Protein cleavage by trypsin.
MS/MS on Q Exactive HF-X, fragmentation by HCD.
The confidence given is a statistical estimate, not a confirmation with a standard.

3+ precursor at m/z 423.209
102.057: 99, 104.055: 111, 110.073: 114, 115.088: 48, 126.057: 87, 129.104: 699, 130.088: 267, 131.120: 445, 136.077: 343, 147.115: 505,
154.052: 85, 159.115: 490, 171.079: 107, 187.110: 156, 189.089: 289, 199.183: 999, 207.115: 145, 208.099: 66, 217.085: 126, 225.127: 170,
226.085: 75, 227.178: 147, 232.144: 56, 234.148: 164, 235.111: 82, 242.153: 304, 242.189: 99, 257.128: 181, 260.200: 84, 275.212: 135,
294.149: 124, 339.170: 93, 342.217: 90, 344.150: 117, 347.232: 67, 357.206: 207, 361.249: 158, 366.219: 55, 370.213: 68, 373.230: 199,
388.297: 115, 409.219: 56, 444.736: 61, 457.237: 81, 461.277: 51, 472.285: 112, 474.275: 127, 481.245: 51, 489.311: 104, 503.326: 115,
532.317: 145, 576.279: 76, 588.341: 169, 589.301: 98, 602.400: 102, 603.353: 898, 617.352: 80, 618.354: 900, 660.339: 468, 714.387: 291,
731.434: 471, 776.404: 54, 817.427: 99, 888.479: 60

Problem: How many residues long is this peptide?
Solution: 11 amino acid residues.

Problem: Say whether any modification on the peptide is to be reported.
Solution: Negative.

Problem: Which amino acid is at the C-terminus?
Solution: K (lysine).

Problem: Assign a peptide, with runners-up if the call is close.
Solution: SEYAAEHGYIK (confidence 99%)

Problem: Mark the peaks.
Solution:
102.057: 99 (E immonium), 104.055: 111 (unassigned), 110.073: 114 (H immonium), 115.088: 48 (unassigned), 126.057: 87 (unassigned), 129.104: 699 (y1-H2O), 130.088: 267 (y1-NH3), 131.120: 445 (unassigned), 136.077: 343 (Y immonium), 147.115: 505 (y1),
154.052: 85 (unassigned), 159.115: 490 (unassigned), 171.079: 107 (unassigned), 187.110: 156 (unassigned), 189.089: 289 (a2), 199.183: 999 (unassigned), 207.115: 145 (unassigned), 208.099: 66 (unassigned), 217.085: 126 (b2), 225.127: 170 (unassigned),
226.085: 75 (unassigned), 227.178: 147 (unassigned), 232.144: 56 (unassigned), 234.148: 164 (unassigned), 235.111: 82 (unassigned), 242.153: 304 (unassigned), 242.189: 99 (y2-H2O), 257.128: 181 (unassigned), 260.200: 84 (y2), 275.212: 135 (unassigned),
294.149: 124 (unassigned), 339.170: 93 (unassigned), 342.217: 90 (unassigned), 344.150: 117 (unassigned), 347.232: 67 (unassigned), 357.206: 207 (unassigned), 361.249: 158 (unassigned), 366.219: 55 (unassigned), 370.213: 68 (unassigned), 373.230: 199 (unassigned),
388.297: 115 (unassigned), 409.219: 56 (y7 2+), 444.736: 61 (y8 2+), 457.237: 81 (unassigned), 461.277: 51 (unassigned), 472.285: 112 (unassigned), 474.275: 127 (unassigned), 481.245: 51 (unassigned), 489.311: 104 (unassigned), 503.326: 115 (unassigned),
532.317: 145 (unassigned), 576.279: 76 (unassigned), 588.341: 169 (unassigned), 589.301: 98 (unassigned), 602.400: 102 (unassigned), 603.353: 898 (unassigned), 617.352: 80 (y5), 618.354: 900 (unassigned), 660.339: 468 (unassigned), 714.387: 291 (unassigned),
731.434: 471 (unassigned), 776.404: 54 (unassigned), 817.427: 99 (y7), 888.479: 60 (y8)

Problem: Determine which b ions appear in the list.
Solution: b2.

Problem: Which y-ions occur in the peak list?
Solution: y1, y2, y5, y7 and y8.